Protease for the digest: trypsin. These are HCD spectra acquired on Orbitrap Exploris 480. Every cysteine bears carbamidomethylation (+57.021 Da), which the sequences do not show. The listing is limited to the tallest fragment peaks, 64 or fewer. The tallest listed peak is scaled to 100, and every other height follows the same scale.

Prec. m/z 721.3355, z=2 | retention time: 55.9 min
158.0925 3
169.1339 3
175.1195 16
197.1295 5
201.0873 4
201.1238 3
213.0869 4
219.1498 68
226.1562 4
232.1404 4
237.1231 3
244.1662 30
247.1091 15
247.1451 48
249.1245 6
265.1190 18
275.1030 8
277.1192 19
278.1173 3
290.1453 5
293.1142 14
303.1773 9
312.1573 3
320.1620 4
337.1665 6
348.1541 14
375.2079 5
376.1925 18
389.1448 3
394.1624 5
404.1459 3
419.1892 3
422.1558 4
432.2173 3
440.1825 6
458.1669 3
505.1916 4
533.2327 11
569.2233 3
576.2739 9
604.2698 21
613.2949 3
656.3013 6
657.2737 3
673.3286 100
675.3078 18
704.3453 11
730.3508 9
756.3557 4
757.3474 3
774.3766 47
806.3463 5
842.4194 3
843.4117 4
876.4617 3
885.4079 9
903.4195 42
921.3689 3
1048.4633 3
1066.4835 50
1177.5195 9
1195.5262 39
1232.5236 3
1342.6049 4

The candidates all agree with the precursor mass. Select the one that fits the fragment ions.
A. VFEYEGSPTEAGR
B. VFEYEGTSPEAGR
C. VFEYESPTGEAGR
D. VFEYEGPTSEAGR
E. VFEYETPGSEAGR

E, that is, VFEYETPGSEAGR.

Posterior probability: 99%
Assignments:
y1	175.1195
y2	232.1404
y3	303.1773
y4	432.2173
y6	576.2739
y7	673.3286
y7²⁺	337.1665
y8	774.3766
y9	903.4195
y10	1066.4835
y11	1195.5262
y12	1342.6049
b2	247.1451
b3	376.1925
y1-NH3	158.0925
y7-NH3	656.3013
y8-NH3	757.3474
y9-H2O	885.4079
y10-H2O	1048.4633
y11-H2O	1177.5195
a2	219.1498
int EA	201.0873
int FE-CO	249.1245
int EY-CO	265.1190
int EY-H2O	275.1030
int FE	277.1192
int EY	293.1142
int YET	394.1624
int EYE-H2O	404.1459
int EYE	422.1558
int FEY	440.1825
int FEYE	569.2233